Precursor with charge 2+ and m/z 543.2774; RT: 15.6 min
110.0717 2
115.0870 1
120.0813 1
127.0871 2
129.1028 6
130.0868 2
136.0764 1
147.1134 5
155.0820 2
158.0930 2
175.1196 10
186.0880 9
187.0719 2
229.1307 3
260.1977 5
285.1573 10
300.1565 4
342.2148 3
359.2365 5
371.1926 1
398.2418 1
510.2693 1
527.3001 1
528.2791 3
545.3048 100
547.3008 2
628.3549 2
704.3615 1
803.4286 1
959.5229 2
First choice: AAVEDVQPEK [possible]
Ions assigned: 115.09 (a2); 129.10 (y1-H2O); 130.09 (y1-NH3); 147.11 (y1); 371.19 (b4)

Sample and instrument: Enzymatic digestion was performed using trypsin. Method used for fragmentation: HCD.